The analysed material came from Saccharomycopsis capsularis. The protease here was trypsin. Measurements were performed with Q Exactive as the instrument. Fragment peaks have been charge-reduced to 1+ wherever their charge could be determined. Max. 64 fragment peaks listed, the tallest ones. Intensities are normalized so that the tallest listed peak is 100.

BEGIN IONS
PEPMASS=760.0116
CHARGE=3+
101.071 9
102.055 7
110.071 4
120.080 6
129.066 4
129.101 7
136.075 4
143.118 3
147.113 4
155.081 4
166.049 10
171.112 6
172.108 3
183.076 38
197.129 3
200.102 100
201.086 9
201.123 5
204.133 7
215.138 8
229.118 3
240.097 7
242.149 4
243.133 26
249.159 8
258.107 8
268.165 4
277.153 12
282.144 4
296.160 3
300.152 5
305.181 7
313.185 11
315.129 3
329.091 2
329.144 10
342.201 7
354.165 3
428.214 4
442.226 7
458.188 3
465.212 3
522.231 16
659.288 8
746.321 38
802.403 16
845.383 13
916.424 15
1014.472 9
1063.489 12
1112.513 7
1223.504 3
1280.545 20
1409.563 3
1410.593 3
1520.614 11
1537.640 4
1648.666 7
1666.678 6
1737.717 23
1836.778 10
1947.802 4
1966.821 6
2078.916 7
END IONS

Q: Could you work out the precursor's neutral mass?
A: A neutral mass of 2277.013 Da follows from (m/z − 1.00728) × 3.

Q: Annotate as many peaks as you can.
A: [(147.113, "y1 +K"), (204.133, "y2 +G"), (305.181, "y3 +T"), (465.212, "y4 +C(+57.02)"), (522.231, "y5 +G"), (659.288, "y6 +H"), (746.321, "y7 +S"), (845.383, "y8 +V"), (916.424, "y9 +A"), (1063.489, "y10 +F"), (1280.545, "y12 +GC(+57.02)"), (1537.640, "y14 +QE"), (1666.678, "y15 +E"), (1737.717, "y16 +A"), (1836.778, "y17 +V"), (2078.916, "y19 +IQ(+0.98)"), (200.102, "b2 +AQ"), (313.185, "b3 +I"), (442.226, "b4 +Q(+0.98)"), (129.101, "y1-H2O"), (1520.614, "y14-NH3"), (1648.666, "y15-H2O"), (1947.802, "y18-H2O"), (183.076, "b2-NH3"), (296.160, "b3-NH3"), (172.108, "a2"), (143.118, "internal VA-CO"), (171.112, "internal VA"), (201.086, "internal AE"), (201.123, "internal Q(+0.98)V-CO"), (215.138, "internal IQ(+0.98)-CO"), (229.118, "internal Q(+0.98)V"), (240.097, "internal EQ-H2O"), (242.149, "internal QI"), (243.133, "internal IQ(+0.98)"), (258.107, "internal EQ"), (300.152, "internal Q(+0.98)VA"), (315.129, "internal QEG"), (329.144, "internal AEQ"), (342.201, "internal IQ(+0.98)V"), (428.214, "internal VAEQ"), (458.188, "internal AEQE"), (101.071, "imm Q"), (102.055, "imm E"), (110.071, "imm H"), (120.080, "imm F")]

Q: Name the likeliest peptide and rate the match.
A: AQIQ(+0.98)VAEQEGC(+57.02)FAVSHGC(+57.02)TGK (confidence 99%)

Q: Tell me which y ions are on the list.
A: y1, y2, y3, y4, y5, y6, y7, y8, y9, y10, y12, y14, y15, y16, y17 and y19.

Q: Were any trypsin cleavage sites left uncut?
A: The peptide contains none.